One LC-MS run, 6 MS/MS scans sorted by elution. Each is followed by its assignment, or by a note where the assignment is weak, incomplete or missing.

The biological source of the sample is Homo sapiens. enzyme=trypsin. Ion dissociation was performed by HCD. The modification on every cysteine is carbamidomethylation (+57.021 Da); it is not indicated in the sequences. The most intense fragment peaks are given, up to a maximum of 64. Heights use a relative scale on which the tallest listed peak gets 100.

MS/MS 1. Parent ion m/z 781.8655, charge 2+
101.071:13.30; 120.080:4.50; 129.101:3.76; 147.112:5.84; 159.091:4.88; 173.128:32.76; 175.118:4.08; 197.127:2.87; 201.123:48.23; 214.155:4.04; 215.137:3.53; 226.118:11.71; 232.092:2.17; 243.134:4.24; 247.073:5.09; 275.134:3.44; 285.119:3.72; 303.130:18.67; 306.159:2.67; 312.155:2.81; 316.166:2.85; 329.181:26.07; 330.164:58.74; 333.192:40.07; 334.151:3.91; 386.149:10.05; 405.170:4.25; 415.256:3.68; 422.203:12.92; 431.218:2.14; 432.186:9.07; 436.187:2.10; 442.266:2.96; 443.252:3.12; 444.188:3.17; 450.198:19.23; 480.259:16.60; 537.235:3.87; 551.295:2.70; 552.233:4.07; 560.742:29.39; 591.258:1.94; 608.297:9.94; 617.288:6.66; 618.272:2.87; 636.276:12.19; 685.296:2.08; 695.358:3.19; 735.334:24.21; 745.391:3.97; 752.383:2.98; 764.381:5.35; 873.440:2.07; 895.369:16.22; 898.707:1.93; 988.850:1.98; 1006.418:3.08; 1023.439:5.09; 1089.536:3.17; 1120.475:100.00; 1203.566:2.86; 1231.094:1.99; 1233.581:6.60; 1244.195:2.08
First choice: SLQ(deam)IPQCPTTCEK (confidence 95%)
Monoisotopic mass: 1561.7116 Da; Error: +3.1 ppm
Interpreted peaks:
101.071:13.30 = imm Q; 120.080:4.50 = none; 129.101:3.76 = y1-H2O; 147.112:5.84 = y1; 159.091:4.88 = none; 173.128:32.76 = a2; 175.118:4.08 = none; 197.127:2.87 = none; 201.123:48.23 = b2; 214.155:4.04 = none; 215.137:3.53 = none; 226.118:11.71 = int. PQ; 232.092:2.17 = none; 243.134:4.24 = int. LQ(deam); 247.073:5.09 = none; 275.134:3.44 = none; 285.119:3.72 = none; 303.130:18.67 = none; 306.159:2.67 = none; 312.155:2.81 = b3-H2O; 316.166:2.85 = none; 329.181:26.07 = none; 330.164:58.74 = b3; 333.192:40.07 = none; 334.151:3.91 = none; 386.149:10.05 = int. PQC; 405.170:4.25 = none; 415.256:3.68 = a4; 422.203:12.92 = none; 431.218:2.14 = none; 432.186:9.07 = none; 436.187:2.10 = y3; 442.266:2.96 = none; 443.252:3.12 = b4; 444.188:3.17 = none; 450.198:19.23 = none; 480.259:16.60 = none; 537.235:3.87 = y4; 551.295:2.70 = none; 552.233:4.07 = y9-NH3²⁺; 560.742:29.39 = y9²⁺; 591.258:1.94 = none; 608.297:9.94 = none; 617.288:6.66 = y10²⁺; 618.272:2.87 = none; 636.276:12.19 = none; 685.296:2.08 = int. PQCPTT; 695.358:3.19 = none; 735.334:24.21 = y6; 745.391:3.97 = none; 752.383:2.98 = none; 764.381:5.35 = none; 873.440:2.07 = none; 895.369:16.22 = y7; 898.707:1.93 = none; 988.850:1.98 = none; 1006.418:3.08 = none; 1023.439:5.09 = y8; 1089.536:3.17 = none; 1120.475:100.00 = y9; 1203.566:2.86 = none; 1231.094:1.99 = none; 1233.581:6.60 = y10; 1244.195:2.08 = none

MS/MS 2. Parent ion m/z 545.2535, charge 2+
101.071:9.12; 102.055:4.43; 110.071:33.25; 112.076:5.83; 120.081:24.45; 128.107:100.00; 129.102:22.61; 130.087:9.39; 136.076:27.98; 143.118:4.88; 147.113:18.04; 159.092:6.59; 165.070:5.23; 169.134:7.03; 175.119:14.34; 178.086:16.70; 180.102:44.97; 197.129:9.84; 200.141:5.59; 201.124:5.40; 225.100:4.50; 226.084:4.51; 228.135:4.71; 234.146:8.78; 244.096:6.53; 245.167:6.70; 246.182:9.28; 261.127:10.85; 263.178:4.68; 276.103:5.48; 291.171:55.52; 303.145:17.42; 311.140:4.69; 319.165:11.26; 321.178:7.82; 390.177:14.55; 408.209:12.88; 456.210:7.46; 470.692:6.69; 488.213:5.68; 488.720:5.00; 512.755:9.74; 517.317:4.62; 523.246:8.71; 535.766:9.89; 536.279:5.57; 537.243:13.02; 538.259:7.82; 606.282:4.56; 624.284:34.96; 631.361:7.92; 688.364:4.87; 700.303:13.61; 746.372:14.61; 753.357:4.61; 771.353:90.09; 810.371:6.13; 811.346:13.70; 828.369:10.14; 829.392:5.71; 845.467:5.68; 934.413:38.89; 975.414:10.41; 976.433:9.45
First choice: (ac)-IYFTDSSSK (confidence 90%)
Monoisotopic mass: 1088.5026 Da; Error: -9.3 ppm
Interpreted peaks:
101.071:9.12 = none; 102.055:4.43 = none; 110.071:33.25 = none; 112.076:5.83 = none; 120.081:24.45 = imm F; 128.107:100.00 = a1; 129.102:22.61 = y1-H2O; 130.087:9.39 = y1-NH3; 136.076:27.98 = imm Y; 143.118:4.88 = none; 147.113:18.04 = y1; 159.092:6.59 = none; 165.070:5.23 = none; 169.134:7.03 = none; 175.119:14.34 = none; 178.086:16.70 = none; 180.102:44.97 = none; 197.129:9.84 = none; 200.141:5.59 = none; 201.124:5.40 = none; 225.100:4.50 = none; 226.084:4.51 = none; 228.135:4.71 = none; 234.146:8.78 = y2; 244.096:6.53 = none; 245.167:6.70 = none; 246.182:9.28 = none; 261.127:10.85 = none; 263.178:4.68 = none; 276.103:5.48 = none; 291.171:55.52 = a2; 303.145:17.42 = none; 311.140:4.69 = int. YF; 319.165:11.26 = b2; 321.178:7.82 = y3; 390.177:14.55 = none; 408.209:12.88 = y4; 456.210:7.46 = none; 470.692:6.69 = none; 488.213:5.68 = none; 488.720:5.00 = none; 512.755:9.74 = none; 517.317:4.62 = none; 523.246:8.71 = y5; 535.766:9.89 = none; 536.279:5.57 = none; 537.243:13.02 = none; 538.259:7.82 = none; 606.282:4.56 = y6-H2O; 624.284:34.96 = y6; 631.361:7.92 = none; 688.364:4.87 = none; 700.303:13.61 = none; 746.372:14.61 = none; 753.357:4.61 = none; 771.353:90.09 = y7; 810.371:6.13 = none; 811.346:13.70 = none; 828.369:10.14 = none; 829.392:5.71 = none; 845.467:5.68 = none; 934.413:38.89 = y8; 975.414:10.41 = none; 976.433:9.45 = none

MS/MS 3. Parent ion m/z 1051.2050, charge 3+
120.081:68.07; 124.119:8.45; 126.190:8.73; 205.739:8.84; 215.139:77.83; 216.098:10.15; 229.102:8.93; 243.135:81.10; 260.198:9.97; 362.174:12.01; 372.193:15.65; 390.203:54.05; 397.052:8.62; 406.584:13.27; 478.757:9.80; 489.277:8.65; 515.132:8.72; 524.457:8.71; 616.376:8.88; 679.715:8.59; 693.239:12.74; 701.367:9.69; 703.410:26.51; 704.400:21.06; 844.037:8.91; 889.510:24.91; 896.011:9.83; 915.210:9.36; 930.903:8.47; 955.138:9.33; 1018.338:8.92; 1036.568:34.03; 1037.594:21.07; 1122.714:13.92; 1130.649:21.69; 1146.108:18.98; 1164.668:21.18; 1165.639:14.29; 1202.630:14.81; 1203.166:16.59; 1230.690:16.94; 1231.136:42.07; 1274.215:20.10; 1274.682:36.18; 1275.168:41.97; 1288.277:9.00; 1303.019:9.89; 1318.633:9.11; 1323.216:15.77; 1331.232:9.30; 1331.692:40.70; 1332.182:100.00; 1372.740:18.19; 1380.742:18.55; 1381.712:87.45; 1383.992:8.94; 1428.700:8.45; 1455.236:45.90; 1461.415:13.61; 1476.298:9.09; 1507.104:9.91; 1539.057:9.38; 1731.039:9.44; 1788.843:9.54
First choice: ELFVDSGLLRPMVEGQ(deam)SQQFSVSENLLK (confidence 30%) or ELFVDSGLLRPMVEGQSQ(deam)QFSVSENLLK (confidence 30%) or ELFVDSGLLRPMVEGQSQQ(deam)FSVSENLLK (confidence 25%)
The doubt is over which residue is modified.
Interpreted peaks, assuming the first:
120.081:68.07 = imm F; 124.119:8.45 = none; 126.190:8.73 = none; 205.739:8.84 = none; 215.139:77.83 = a2; 216.098:10.15 = int. SQ; 229.102:8.93 = int. PM; 243.135:81.10 = b2; 260.198:9.97 = y2; 362.174:12.01 = int. FVD; 372.193:15.65 = b3-H2O; 390.203:54.05 = b3; 397.052:8.62 = none; 406.584:13.27 = none; 478.757:9.80 = none; 489.277:8.65 = b4; 515.132:8.72 = none; 524.457:8.71 = none; 616.376:8.88 = y5; 679.715:8.59 = none; 693.239:12.74 = none; 701.367:9.69 = none; 703.410:26.51 = y6; 704.400:21.06 = none; 844.037:8.91 = none; 889.510:24.91 = y8; 896.011:9.83 = none; 915.210:9.36 = none; 930.903:8.47 = none; 955.138:9.33 = none; 1018.338:8.92 = none; 1036.568:34.03 = y9; 1037.594:21.07 = none; 1122.714:13.92 = none; 1130.649:21.69 = b10; 1146.108:18.98 = y20²⁺; 1164.668:21.18 = none; 1165.639:14.29 = none; 1202.630:14.81 = y21²⁺; 1203.166:16.59 = none; 1230.690:16.94 = none; 1231.136:42.07 = y22²⁺; 1274.215:20.10 = none; 1274.682:36.18 = y23²⁺; 1275.168:41.97 = none; 1288.277:9.00 = none; 1303.019:9.89 = none; 1318.633:9.11 = none; 1323.216:15.77 = none; 1331.232:9.30 = none; 1331.692:40.70 = none; 1332.182:100.00 = y24²⁺; 1372.740:18.19 = none; 1380.742:18.55 = none; 1381.712:87.45 = y25²⁺; 1383.992:8.94 = none; 1428.700:8.45 = none; 1455.236:45.90 = y26²⁺; 1461.415:13.61 = none; 1476.298:9.09 = none; 1507.104:9.91 = none; 1539.057:9.38 = none; 1731.039:9.44 = none; 1788.843:9.54 = none

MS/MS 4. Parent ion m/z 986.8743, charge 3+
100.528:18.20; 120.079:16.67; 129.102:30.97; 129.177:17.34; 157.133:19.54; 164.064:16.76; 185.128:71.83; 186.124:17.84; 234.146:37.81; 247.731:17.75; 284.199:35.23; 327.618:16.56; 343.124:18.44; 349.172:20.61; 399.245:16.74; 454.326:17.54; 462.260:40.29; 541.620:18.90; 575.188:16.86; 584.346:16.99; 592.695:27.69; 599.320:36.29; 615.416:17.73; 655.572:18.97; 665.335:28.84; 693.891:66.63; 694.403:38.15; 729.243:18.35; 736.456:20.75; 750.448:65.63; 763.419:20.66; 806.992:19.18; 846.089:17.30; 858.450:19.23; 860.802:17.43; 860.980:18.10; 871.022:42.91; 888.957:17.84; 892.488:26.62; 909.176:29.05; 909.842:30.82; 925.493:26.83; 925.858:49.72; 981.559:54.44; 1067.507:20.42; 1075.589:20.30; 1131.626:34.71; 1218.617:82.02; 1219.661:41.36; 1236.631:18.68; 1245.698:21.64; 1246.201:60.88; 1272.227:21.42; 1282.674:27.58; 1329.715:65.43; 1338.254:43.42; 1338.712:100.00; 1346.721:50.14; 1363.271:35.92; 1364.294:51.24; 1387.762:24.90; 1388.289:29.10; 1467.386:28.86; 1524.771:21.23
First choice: ALVGKDLLGRFTDLIQSGSFQLHLDSK (confidence 90%)
Monoisotopic mass: 2957.5975 Da; Error: +1.2 ppm
Interpreted peaks:
100.528:18.20 = none; 120.079:16.67 = imm F; 129.102:30.97 = y1-H2O; 129.177:17.34 = none; 157.133:19.54 = a2; 164.064:16.76 = none; 185.128:71.83 = b2; 186.124:17.84 = none; 234.146:37.81 = y2; 247.731:17.75 = none; 284.199:35.23 = b3; 327.618:16.56 = none; 343.124:18.44 = none; 349.172:20.61 = y3; 399.245:16.74 = none; 454.326:17.54 = none; 462.260:40.29 = y4; 541.620:18.90 = none; 575.188:16.86 = none; 584.346:16.99 = b6; 592.695:27.69 = none; 599.320:36.29 = y5; 615.416:17.73 = none; 655.572:18.97 = none; 665.335:28.84 = y12-NH3²⁺; 693.891:66.63 = b13²⁺; 694.403:38.15 = y6-H2O; 729.243:18.35 = none; 736.456:20.75 = none; 750.448:65.63 = b14²⁺; 763.419:20.66 = none; 806.992:19.18 = b15²⁺; 846.089:17.30 = none; 858.450:19.23 = none; 860.802:17.43 = none; 860.980:18.10 = none; 871.022:42.91 = b16²⁺; 888.957:17.84 = none; 892.488:26.62 = y24³⁺; 909.176:29.05 = none; 909.842:30.82 = none; 925.493:26.83 = none; 925.858:49.72 = none; 981.559:54.44 = none; 1067.507:20.42 = none; 1075.589:20.30 = none; 1131.626:34.71 = y20²⁺; 1218.617:82.02 = y11; 1219.661:41.36 = none; 1236.631:18.68 = y22-H2O²⁺; 1245.698:21.64 = none; 1246.201:60.88 = none; 1272.227:21.42 = none; 1282.674:27.58 = none; 1329.715:65.43 = y24-NH3²⁺; 1338.254:43.42 = none; 1338.712:100.00 = none; 1346.721:50.14 = none; 1363.271:35.92 = b25²⁺; 1364.294:51.24 = none; 1387.762:24.90 = y25²⁺; 1388.289:29.10 = none; 1467.386:28.86 = none; 1524.771:21.23 = none

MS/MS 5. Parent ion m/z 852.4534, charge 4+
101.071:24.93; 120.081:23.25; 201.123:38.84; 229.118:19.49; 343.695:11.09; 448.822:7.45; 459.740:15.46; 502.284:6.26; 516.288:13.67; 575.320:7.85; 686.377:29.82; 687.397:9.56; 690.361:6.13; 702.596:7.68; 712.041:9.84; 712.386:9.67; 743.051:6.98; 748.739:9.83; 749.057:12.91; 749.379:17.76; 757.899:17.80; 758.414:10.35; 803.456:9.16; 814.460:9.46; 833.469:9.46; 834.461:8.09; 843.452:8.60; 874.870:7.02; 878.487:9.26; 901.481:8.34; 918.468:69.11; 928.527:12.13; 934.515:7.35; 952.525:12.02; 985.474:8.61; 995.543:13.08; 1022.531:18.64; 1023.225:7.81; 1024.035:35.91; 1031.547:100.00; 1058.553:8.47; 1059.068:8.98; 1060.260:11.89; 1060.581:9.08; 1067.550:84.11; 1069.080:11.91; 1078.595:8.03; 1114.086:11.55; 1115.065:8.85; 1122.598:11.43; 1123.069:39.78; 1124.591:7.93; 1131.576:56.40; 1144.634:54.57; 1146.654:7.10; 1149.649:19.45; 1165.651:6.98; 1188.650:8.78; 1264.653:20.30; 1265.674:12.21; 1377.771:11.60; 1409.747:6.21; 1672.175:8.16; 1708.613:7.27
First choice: DLLGRFTDLIQSGSFQLHLDSKTFPAETIR picked at isotope +1 (confidence 90%)
Monoisotopic mass: 3404.7729 Da
Interpreted peaks:
101.071:24.93 = imm Q; 120.081:23.25 = imm F; 201.123:38.84 = a2; 229.118:19.49 = b2; 343.695:11.09 = y6²⁺; 448.822:7.45 = none; 459.740:15.46 = b8²⁺; 502.284:6.26 = none; 516.288:13.67 = b9²⁺; 575.320:7.85 = y10²⁺; 686.377:29.82 = y6; 687.397:9.56 = none; 690.361:6.13 = none; 702.596:7.68 = none; 712.041:9.84 = y19³⁺; 712.386:9.67 = none; 743.051:6.98 = none; 748.739:9.83 = none; 749.057:12.91 = none; 749.379:17.76 = y13-NH3²⁺; 757.899:17.80 = y13²⁺; 758.414:10.35 = none; 803.456:9.16 = b7; 814.460:9.46 = none; 833.469:9.46 = none; 834.461:8.09 = none; 843.452:8.60 = none; 874.870:7.02 = none; 878.487:9.26 = y15²⁺; 901.481:8.34 = none; 918.468:69.11 = b8; 928.527:12.13 = none; 934.515:7.35 = y8; 952.525:12.02 = none; 985.474:8.61 = none; 995.543:13.08 = y17²⁺; 1022.531:18.64 = none; 1023.225:7.81 = none; 1024.035:35.91 = y18²⁺; 1031.547:100.00 = b9; 1058.553:8.47 = y19-H2O²⁺; 1059.068:8.98 = none; 1060.260:11.89 = none; 1060.581:9.08 = none; 1067.550:84.11 = y19²⁺; 1069.080:11.91 = none; 1078.595:8.03 = none; 1114.086:11.55 = none; 1115.065:8.85 = none; 1122.598:11.43 = none; 1123.069:39.78 = y20-NH3²⁺; 1124.591:7.93 = none; 1131.576:56.40 = y20²⁺; 1144.634:54.57 = b10; 1146.654:7.10 = none; 1149.649:19.45 = y10; 1165.651:6.98 = none; 1188.650:8.78 = none; 1264.653:20.30 = y11; 1265.674:12.21 = none; 1377.771:11.60 = none; 1409.747:6.21 = none; 1672.175:8.16 = none; 1708.613:7.27 = none

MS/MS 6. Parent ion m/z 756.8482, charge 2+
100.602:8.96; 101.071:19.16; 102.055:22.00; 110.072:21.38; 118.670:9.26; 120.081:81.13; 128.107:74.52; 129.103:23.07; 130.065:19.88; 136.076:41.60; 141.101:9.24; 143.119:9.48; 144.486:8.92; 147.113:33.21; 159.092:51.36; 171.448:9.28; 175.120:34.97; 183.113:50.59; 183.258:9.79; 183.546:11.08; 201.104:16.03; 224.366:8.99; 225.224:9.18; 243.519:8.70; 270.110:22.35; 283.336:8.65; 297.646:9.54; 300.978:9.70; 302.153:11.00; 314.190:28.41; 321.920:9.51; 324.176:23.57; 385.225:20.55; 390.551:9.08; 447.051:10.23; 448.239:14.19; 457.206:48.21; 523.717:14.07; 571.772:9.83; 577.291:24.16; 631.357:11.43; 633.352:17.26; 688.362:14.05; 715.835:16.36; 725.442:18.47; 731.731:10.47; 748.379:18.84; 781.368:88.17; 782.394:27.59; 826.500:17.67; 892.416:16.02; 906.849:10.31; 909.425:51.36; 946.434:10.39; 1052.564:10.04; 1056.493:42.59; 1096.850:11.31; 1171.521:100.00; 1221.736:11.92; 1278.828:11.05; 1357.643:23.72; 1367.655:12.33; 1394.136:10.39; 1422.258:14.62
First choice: (ac)-LWDFQGFECIR (confidence 99%)
Monoisotopic mass: 1511.6867 Da; Error: -3.2 ppm
Interpreted peaks:
100.602:8.96 = none; 101.071:19.16 = imm Q; 102.055:22.00 = imm E; 110.072:21.38 = none; 118.670:9.26 = none; 120.081:81.13 = imm F; 128.107:74.52 = a1; 129.103:23.07 = none; 130.065:19.88 = none; 136.076:41.60 = none; 141.101:9.24 = none; 143.119:9.48 = none; 144.486:8.92 = none; 147.113:33.21 = none; 159.092:51.36 = imm W; 171.448:9.28 = none; 175.120:34.97 = y1; 183.113:50.59 = none; 183.258:9.79 = none; 183.546:11.08 = none; 201.104:16.03 = none; 224.366:8.99 = none; 225.224:9.18 = none; 243.519:8.70 = none; 270.110:22.35 = none; 283.336:8.65 = none; 297.646:9.54 = none; 300.978:9.70 = none; 302.153:11.00 = none; 314.190:28.41 = a2; 321.920:9.51 = none; 324.176:23.57 = none; 385.225:20.55 = none; 390.551:9.08 = none; 447.051:10.23 = none; 448.239:14.19 = y3; 457.206:48.21 = b3; 523.717:14.07 = none; 571.772:9.83 = none; 577.291:24.16 = none; 631.357:11.43 = none; 633.352:17.26 = none; 688.362:14.05 = none; 715.835:16.36 = none; 725.442:18.47 = none; 731.731:10.47 = none; 748.379:18.84 = none; 781.368:88.17 = y6; 782.394:27.59 = none; 826.500:17.67 = none; 892.416:16.02 = none; 906.849:10.31 = none; 909.425:51.36 = y7; 946.434:10.39 = none; 1052.564:10.04 = none; 1056.493:42.59 = y8; 1096.850:11.31 = none; 1171.521:100.00 = y9; 1221.736:11.92 = none; 1278.828:11.05 = none; 1357.643:23.72 = none; 1367.655:12.33 = none; 1394.136:10.39 = none; 1422.258:14.62 = none